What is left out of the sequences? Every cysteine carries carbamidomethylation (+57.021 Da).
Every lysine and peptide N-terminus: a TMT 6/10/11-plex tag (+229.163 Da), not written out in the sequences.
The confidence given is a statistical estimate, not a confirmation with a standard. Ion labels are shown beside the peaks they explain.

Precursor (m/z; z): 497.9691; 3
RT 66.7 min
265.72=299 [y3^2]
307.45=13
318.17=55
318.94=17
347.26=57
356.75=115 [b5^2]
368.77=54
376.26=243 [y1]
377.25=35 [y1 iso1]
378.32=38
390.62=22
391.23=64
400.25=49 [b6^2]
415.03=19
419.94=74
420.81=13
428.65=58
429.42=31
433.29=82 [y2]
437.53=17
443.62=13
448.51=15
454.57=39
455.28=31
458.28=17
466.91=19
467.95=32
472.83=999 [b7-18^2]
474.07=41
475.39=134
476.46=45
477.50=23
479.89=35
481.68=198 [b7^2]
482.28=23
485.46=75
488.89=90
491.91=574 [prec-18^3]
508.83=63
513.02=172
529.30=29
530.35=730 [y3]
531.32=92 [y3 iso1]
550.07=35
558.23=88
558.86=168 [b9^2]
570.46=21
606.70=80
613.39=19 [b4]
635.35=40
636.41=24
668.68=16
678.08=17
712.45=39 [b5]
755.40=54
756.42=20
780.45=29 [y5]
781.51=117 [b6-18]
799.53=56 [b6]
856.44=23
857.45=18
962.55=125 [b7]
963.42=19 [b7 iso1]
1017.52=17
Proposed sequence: AAQLVSYPGK
Reliability: 99%
Alternative assignments: none close
Modified residues: only the fixed ones; Chemical formula: C63[13C]8H116N14[15N]2O18; Calculated monoisotopic mass: 1490.8863 Da; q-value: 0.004; Cleavage: one end was not made by the enzyme; Order not fixed by the main ion series: A1-L4

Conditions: Biological source: Homo sapiens. The sample: fraction: 17. The digestion used trypsin. Mass spectrometer Orbitrap Fusion Lumos, fragmentation CID. Low-resolution MS/MS; allow 0.5 m/z on fragment masses.